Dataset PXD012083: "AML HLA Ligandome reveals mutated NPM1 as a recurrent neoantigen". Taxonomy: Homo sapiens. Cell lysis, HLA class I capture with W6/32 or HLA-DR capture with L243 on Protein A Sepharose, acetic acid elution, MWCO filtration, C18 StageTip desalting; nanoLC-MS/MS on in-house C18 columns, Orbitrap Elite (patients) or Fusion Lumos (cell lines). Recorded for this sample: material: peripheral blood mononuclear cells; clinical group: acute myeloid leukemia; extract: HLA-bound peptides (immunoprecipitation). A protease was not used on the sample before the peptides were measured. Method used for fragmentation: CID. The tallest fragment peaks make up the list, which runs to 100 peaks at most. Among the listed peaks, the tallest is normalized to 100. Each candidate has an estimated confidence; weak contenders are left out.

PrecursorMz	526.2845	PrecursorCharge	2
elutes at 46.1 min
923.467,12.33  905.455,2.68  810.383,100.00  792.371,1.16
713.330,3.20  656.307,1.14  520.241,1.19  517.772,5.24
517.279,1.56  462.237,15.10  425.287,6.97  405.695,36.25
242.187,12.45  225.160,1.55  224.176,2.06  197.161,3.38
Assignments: [(656.307, "y6"), (713.330, "y7 +G"), (810.383, "y8 +P"), (405.695, "y8^2+"), (923.467, "y9 +L"), (462.237, "y9^2+"), (242.187, "b2 +KL"), (905.455, "b9"), (792.371, "y8-18"), (224.176, "b2-18"), (225.160, "b2-17"), (517.279, "prec-18^2+"), (517.772, "prec-17^2+")]
Proposed peptides:
#1 KLPGGSYMAK | 0.95
PTMs: none | Formula: C47H78N12O13S | Calculated mass: 1050.5532 Da | Bond coverage: 5 of 9 | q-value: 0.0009 | From protein: HLA class II histocompatibility antigen, DR beta 5 chain (HLA-DRB5, Q30154) | Location: 5-14 | Species: Homo sapiens | Neutral mass: 1050.554 Da | Residues the ladder does not order: G5-A9